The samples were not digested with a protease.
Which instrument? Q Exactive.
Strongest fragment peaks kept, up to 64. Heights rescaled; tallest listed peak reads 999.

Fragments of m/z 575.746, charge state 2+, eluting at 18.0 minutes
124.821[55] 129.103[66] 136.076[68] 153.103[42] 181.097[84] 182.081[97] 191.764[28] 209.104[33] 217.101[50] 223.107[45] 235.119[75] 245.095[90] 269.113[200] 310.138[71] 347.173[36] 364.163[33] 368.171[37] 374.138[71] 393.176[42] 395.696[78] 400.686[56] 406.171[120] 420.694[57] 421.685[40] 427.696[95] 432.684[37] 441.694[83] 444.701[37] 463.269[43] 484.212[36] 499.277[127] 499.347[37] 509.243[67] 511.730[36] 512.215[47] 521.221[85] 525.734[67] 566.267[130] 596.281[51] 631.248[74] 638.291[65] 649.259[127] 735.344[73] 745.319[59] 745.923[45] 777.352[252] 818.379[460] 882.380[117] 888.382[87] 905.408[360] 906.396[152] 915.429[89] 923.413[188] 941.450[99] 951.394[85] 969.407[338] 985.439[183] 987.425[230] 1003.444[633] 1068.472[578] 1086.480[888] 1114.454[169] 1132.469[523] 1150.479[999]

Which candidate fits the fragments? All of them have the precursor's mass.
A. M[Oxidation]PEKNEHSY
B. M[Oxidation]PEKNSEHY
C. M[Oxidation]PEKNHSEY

Option A: M[Oxidation]PEKNEHSY. Matched b and y ion counts: 13 for A, 8 for B and 9 for C.

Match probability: 0.99
Labelled peaks:
y1 182.081
y2 269.113
y3 406.171
y5 649.259
y6 777.352
y7 906.396
y8 1003.444
b2 245.095
b3 374.138
b6 745.319
b7 882.380
b7^2 441.694
b8 969.407
y5-18 631.248
y7-18 888.382
y7-18^2 444.701
y8-18 985.439
b2-64 181.097
b3-64 310.138
b7-64 818.379
b7-18^2 432.684
b8-64 905.408
b8-18 951.394
a2 217.101
precursor 1150.479
internal KNEH 509.243
internal PEKNEH 735.344
Imm-Y 136.076